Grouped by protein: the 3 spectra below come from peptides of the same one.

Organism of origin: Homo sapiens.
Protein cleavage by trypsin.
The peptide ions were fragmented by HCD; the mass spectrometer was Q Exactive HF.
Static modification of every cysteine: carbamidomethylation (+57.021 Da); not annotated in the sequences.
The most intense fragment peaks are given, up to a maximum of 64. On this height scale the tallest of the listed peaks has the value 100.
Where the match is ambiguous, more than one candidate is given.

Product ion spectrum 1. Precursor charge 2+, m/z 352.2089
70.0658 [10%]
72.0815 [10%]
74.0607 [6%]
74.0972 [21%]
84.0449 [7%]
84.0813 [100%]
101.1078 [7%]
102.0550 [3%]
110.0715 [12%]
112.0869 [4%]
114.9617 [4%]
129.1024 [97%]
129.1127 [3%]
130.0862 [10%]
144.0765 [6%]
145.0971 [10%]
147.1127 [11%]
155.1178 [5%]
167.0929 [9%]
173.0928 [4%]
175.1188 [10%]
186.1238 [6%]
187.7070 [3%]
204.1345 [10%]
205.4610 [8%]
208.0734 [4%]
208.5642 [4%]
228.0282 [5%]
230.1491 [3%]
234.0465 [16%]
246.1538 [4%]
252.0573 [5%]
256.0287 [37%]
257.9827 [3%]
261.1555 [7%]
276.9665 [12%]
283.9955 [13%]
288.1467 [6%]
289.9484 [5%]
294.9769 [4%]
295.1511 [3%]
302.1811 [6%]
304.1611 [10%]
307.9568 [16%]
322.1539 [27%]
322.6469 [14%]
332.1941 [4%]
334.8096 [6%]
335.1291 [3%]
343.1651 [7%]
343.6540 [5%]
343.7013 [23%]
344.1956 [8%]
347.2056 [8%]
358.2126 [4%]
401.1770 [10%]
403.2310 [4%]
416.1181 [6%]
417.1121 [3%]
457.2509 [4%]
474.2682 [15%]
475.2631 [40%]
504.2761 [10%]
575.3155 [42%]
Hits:
1. KTAAAGGK (near certain)
Labelled peaks: 84.0813 imm K-17; 129.1024 y1-18; 575.3155 y7; 474.2682 y6; 147.1127 y1; 130.0862 y1-17; 204.1345 y2; 261.1555 y3; 101.1078 a1; 186.1238 y2-18; 74.0607 imm T; 332.1941 y4; 403.2310 y5; 230.1491 b2

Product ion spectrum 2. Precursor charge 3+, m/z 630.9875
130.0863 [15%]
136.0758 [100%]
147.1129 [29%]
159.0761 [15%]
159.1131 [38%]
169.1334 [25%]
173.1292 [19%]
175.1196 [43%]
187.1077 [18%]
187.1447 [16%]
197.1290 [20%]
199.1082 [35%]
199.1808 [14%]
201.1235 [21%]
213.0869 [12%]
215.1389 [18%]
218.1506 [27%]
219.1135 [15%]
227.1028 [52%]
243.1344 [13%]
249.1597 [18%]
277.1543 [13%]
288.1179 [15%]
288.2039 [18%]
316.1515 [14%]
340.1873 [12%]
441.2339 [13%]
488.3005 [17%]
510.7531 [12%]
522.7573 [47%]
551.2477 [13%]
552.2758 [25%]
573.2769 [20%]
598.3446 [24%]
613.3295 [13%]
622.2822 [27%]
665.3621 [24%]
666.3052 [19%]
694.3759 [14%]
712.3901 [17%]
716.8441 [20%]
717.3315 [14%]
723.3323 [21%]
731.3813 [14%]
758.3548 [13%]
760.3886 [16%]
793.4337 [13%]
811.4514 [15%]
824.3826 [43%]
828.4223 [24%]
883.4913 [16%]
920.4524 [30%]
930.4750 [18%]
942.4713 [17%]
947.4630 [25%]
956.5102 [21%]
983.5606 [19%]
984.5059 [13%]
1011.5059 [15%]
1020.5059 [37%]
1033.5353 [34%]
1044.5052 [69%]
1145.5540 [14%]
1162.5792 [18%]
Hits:
1. SVELEEALPVTTAEGM[+15.9949]AK (near certain)
Labelled peaks: 824.3826 y8; 159.1131 a2; 1020.5059 y10; 147.1129 y1; 218.1506 y2; 622.2822 y6; 956.5102 y10-64; 723.3323 y7; 201.1235 y2-17; 187.1077 b2; 760.3886 y8-64; 130.0863 y1-17; 316.1515 b3; 551.2477 y5; 758.3548 b7; 510.7531 y10^2

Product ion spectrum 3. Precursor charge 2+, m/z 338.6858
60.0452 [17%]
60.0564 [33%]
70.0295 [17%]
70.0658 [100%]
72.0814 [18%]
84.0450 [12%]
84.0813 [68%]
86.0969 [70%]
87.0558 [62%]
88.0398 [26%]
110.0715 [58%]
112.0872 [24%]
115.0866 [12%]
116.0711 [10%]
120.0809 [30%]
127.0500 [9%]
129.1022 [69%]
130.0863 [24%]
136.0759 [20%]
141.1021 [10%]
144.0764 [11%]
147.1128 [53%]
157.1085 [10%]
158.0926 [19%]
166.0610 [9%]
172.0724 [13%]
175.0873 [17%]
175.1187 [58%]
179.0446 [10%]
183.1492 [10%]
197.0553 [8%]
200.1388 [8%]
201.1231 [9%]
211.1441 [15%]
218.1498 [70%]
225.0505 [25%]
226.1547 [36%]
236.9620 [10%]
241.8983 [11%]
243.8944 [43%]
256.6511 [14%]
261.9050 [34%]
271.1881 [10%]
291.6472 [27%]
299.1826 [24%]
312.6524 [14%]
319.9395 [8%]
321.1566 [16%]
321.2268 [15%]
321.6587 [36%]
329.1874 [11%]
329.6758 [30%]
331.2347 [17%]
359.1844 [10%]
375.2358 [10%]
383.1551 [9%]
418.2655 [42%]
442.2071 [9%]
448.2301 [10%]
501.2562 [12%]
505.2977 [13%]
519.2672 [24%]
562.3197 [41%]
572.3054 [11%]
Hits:
1. NGSSLAK (near certain)
Labelled peaks: 86.0969 imm L/I; 218.1498 y2; 129.1022 y1-18; 84.0813 imm K-17; 87.0558 a1; 147.1128 y1; 418.2655 y4; 562.3197 y6; 329.6758 prec-18^2; 130.0863 y1-17; 331.2347 y3; 60.0452 imm S; 172.0724 b2; 505.2977 y5; 144.0764 a2; 201.1231 y2-17; 200.1388 y2-18

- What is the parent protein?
  Histone H1.10 (H1-10, Q92522).

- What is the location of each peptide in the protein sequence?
  SVELEEALPVTTAEGMAK (2-19), NGSSLAK (63-69), KTAAAGGK (188-195).

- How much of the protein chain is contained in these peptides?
  The sequence coverage is 33 of 213 residues, equal to 15%.